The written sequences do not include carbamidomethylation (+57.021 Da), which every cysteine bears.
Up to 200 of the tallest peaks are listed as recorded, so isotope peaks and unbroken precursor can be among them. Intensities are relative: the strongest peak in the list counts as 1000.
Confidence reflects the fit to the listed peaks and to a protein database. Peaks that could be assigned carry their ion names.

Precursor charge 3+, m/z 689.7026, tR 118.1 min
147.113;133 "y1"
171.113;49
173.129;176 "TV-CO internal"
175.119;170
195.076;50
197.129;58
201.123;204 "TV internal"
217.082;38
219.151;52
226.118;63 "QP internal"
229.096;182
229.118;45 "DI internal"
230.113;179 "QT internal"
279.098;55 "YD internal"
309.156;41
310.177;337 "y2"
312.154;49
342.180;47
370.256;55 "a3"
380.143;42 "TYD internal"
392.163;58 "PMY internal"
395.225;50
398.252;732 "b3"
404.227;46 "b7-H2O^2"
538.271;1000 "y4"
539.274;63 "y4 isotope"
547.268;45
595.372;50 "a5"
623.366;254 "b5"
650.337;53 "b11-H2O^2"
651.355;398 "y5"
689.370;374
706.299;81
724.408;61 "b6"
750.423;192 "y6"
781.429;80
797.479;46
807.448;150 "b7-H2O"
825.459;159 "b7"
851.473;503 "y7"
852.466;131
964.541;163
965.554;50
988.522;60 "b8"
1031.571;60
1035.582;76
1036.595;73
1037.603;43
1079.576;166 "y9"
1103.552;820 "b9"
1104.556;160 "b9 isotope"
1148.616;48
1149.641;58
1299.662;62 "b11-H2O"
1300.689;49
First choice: RLQPQTTYDITVLPMYK - 0.99
PTMs: none | Chemical formula: C94H151N23O27S | Explained intensity: 74% | Backbone bonds with an ion: 12 of 16 | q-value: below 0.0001 | From protein: Collagen alpha-1(XII) chain (Col12a1, Q60847) | Protein positions: 1054-1070 | Order not fixed by the main ion series: R1-Q3, P4-Q5, P14-M15

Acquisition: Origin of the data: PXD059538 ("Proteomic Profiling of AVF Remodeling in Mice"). The origin of the sample is Mus musculus. The enzyme used for digestion was trypsin. Acquired on Q Exactive HF.